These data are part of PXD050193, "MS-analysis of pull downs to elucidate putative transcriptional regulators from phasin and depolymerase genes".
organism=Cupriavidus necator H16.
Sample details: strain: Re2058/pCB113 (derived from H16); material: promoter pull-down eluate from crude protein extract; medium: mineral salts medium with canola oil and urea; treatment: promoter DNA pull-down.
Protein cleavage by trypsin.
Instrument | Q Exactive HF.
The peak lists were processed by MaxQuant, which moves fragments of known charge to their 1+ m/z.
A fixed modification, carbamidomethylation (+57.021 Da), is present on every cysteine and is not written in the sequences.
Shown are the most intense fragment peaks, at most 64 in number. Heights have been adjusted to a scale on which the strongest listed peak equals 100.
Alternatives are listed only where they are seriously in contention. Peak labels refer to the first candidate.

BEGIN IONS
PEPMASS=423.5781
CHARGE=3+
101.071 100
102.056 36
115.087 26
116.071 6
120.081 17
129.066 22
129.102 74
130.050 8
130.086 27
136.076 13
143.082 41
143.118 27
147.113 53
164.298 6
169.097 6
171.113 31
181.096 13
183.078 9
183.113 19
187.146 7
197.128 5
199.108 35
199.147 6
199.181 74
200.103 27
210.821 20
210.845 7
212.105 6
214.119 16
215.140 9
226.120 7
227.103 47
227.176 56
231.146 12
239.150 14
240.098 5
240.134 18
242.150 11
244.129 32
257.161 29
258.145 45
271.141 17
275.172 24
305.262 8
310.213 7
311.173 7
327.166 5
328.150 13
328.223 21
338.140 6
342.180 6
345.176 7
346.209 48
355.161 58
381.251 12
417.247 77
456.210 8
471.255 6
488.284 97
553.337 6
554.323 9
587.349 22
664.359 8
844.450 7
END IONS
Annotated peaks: 147.113 -> y1 +K, 275.172 -> y2 +Q, 346.209 -> y3 +A, 417.247 -> y4 +A, 488.284 -> y5 +A, 587.349 -> y6 +V, 844.450 -> y8 +EQ, 471.255 -> y9++ +P, 227.176 -> b2 +IL, 328.223 -> b3 +T, 554.323 -> b5 +PE, 129.102 -> y1-H2O, 130.086 -> y1-NH3, 257.161 -> y2-H2O, 258.145 -> y2-NH3, 310.213 -> b3-H2O, 664.359 -> b6-H2O, 199.181 -> a2, 214.119 -> int AAA, 242.150 -> int VAA, 271.141 -> int AAQ, 328.150 -> int TPE, 342.180 -> int AAAQ, 355.161 -> int PEQ, 456.210 -> int TPEQ, 101.071 -> immonium Q, 102.056 -> immonium E
Top hit: ILTPEQVAAAQK
Estimated probability: 99%
Close rivals: none found
Modified residues: none | Error: -0.9 ppm | Explained intensity: 63% | Backbone bonds with an ion: 10 of 11 | Protein's organism: Cupriavidus necator | Residues the ladder does not order: none